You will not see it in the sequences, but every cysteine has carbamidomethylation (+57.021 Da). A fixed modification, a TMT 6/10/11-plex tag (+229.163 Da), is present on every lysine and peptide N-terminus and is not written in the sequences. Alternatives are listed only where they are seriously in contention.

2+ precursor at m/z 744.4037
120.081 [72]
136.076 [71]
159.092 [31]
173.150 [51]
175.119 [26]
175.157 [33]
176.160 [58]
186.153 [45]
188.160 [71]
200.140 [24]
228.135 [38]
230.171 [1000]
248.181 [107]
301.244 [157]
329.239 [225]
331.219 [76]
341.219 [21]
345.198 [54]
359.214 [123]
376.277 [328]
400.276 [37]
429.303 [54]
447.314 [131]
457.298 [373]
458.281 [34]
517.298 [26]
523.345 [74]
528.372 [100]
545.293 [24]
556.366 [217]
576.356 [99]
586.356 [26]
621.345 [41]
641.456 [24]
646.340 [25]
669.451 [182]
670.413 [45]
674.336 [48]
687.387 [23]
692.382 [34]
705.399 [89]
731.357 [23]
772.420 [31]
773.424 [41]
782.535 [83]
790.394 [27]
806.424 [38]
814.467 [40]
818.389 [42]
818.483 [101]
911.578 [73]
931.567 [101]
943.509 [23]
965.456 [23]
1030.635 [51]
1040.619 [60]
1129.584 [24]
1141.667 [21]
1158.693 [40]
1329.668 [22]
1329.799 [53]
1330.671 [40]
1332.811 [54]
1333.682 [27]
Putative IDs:
1. EWEGSFFK (confidence 0.99)
Elemental formula: C66[13C]8H104N12[15N]2O18
Calculated monoisotopic mass: 1486.7862 Da
Share of listed intensity explained: 39%
Protein's organism: Mus musculus
Measured neutral mass: 1486.793 Da
Ions assigned:
120.081 [72] imm(F)
136.076 [71] n/a
159.092 [31] imm(W)
173.150 [51] n/a
175.119 [26] n/a
175.157 [33] n/a
176.160 [58] n/a
186.153 [45] n/a
188.160 [71] n/a
200.140 [24] n/a
228.135 [38] n/a
230.171 [1000] cleaved tag
248.181 [107] n/a
301.244 [157] n/a
329.239 [225] n/a
331.219 [76] a(1)
341.219 [21] n/a
345.198 [54] n/a
359.214 [123] b(1)
376.277 [328] y(1)
400.276 [37] n/a
429.303 [54] n/a
447.314 [131] n/a
457.298 [373] n/a
458.281 [34] n/a
517.298 [26] a(2)
523.345 [74] y(2)
528.372 [100] n/a
545.293 [24] b(2)
556.366 [217] n/a
576.356 [99] n/a
586.356 [26] n/a
621.345 [41] n/a
641.456 [24] n/a
646.340 [25] a(3)
669.451 [182] n/a
670.413 [45] y(3)
674.336 [48] b(3)
687.387 [23] n/a
692.382 [34] n/a
705.399 [89] n/a
731.357 [23] b(4)
772.420 [31] n/a
773.424 [41] n/a
782.535 [83] n/a
790.394 [27] a(5)
806.424 [38] n/a
814.467 [40] y(5)
818.389 [42] b(5)
818.483 [101] n/a
911.578 [73] n/a
931.567 [101] n/a
943.509 [23] y(6)
965.456 [23] b(6)
1030.635 [51] n/a
1040.619 [60] n/a
1129.584 [24] y(7)
1141.667 [21] n/a
1158.693 [40] n/a
1329.668 [22] n/a
1329.799 [53] n/a
1330.671 [40] n/a
1332.811 [54] n/a
1333.682 [27] n/a
Likely co-fragmented peptide: VQVLLEEAK/2 at m/z 743.97, with 447.31 = y(2), 457.30 = b(2), 556.37 = b(3), 576.36 = y(3), 669.45 = b(4), 705.40 = y(4), 782.54 = b(5), 818.48 = y(5), 911.58 = b(6), 931.57 = y(6), 1030.64 = y(7), 1040.62 = b(7), 1158.69 = y(8)

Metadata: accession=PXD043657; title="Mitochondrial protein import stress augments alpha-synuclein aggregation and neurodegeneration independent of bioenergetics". Source species: Mus musculus. Protease: trypsin. Recorded on Orbitrap Fusion Lumos.